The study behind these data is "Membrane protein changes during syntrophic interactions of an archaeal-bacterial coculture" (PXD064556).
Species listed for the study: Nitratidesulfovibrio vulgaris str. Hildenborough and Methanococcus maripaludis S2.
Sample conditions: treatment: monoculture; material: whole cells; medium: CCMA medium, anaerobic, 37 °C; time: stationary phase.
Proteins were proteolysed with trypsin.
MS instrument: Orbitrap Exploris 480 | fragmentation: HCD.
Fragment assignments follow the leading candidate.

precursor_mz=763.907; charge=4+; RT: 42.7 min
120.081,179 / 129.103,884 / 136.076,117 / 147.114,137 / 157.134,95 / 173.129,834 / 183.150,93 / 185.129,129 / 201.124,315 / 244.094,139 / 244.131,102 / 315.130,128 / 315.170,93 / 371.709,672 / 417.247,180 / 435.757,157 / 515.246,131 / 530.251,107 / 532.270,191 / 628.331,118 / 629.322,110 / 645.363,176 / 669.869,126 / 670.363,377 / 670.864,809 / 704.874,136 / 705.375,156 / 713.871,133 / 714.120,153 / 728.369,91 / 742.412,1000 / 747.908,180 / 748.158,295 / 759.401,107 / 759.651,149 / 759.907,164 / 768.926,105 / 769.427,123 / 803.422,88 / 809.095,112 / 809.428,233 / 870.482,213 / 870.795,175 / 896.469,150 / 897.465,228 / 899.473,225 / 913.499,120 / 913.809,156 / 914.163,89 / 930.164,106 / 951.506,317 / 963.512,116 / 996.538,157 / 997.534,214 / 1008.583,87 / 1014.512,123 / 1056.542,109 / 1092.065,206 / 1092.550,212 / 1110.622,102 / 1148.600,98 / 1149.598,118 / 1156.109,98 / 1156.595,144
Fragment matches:
y1: 147.114
y4: 417.247
y5: 532.270
y6: 645.363
y7: 742.412
y7++: 371.709
y8++: 435.757
y10: 1148.600
y12++: 704.874
y13++: 768.926
y16++: 963.512
y20+++: 809.095
y22+++: 870.482
y23+++: 913.499
y24+++: 951.506
b2: 201.124
b3: 315.170
b5: 515.246
b6: 628.331
b9: 1014.512
b15++: 896.469
b18++: 1092.065
b18+++: 728.369
b19++: 1156.109
b20+++: 803.422
y1-H2O: 129.103
y13-H2O++: 759.907
a2: 173.129
precursor-CH4SO++++: 747.908
precursor-H2O++++: 759.401
precursor-NH3++++: 759.651
int. AI-CO: 157.134
int. AI: 185.129
int. NE: 244.094
int. DK: 244.131
int. NEA: 315.130
imm. F: 120.081
imm. Y: 136.076
y12++ M+1: 705.375
precursor-CH4SO++++ M+1: 748.158
y13++ M+1: 769.427
y20+++ M+1: 809.428
y10 M+1: 1149.598
Match: SLNEAIKEEIEM(+15.99)IKFIYDKPIDAQAK, 99%
Modifications: oxidation on M12; Theoretical neutral mass: 3051.5838 Da; Explained intensity: 70%; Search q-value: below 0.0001; Protein match: DUF2193 domain-containing protein (MMP0961, Q6LYM9); Location: 198-223; Species: Methanococcus maripaludis; Precursor neutral mass: 3051.599 Da; Residues whose order the peaks leave open: S1-L2, K7-E9, E11-I13, Y17-D18, A23-A25